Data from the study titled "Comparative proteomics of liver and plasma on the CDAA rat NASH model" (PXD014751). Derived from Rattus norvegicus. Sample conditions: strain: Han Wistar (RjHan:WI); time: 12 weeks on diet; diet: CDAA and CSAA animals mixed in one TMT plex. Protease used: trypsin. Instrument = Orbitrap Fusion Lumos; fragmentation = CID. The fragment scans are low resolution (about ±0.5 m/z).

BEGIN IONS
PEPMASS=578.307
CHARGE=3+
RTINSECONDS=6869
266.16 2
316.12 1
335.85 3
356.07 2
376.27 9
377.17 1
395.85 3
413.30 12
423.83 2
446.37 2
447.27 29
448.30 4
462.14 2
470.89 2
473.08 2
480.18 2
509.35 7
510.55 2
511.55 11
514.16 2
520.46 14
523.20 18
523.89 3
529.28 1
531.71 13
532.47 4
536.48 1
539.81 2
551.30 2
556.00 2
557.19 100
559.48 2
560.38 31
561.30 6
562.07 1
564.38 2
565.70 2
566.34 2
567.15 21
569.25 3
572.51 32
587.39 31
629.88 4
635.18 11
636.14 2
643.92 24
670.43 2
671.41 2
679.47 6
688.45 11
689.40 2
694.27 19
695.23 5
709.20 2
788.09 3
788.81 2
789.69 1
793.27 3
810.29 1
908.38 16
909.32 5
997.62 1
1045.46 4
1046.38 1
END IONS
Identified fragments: 376.27 = y1 | 377.17 = y1 iso1 | 413.30 = y5++ | 447.27 = y2 | 520.46 = y7++ | 523.20 = b7++ | 551.30 = a3 | 560.38 = y3 | 572.51 = prec-H2O+++ | 587.39 = b8++ | 671.41 = y4-NH3 | 679.47 = b10++ | 688.45 = y4 | 689.40 = y4 iso1 | 694.27 = b4 | 695.23 = b4 iso1 | 793.27 = b5 | 908.38 = b6 | 909.32 = b6 iso1 | 1045.46 = b7 | 1046.38 = b7 iso1
Best hit: (tmt)-SMMDVDHQIAK(tmt)
Estimated confidence: 99%
Could also be: nothing close
PTMs: a TMT 6/10/11-plex tag on the N-terminus and a TMT 6/10/11-plex tag on K11
Formula: C68[13C]8H127N17[15N]2O22S2
Theoretical neutral mass: 1731.9054 Da
Precursor neutral mass: 1731.899 Da
Peptide ends: one end was not made by the enzyme
Order not shown by the fragments: S1-D4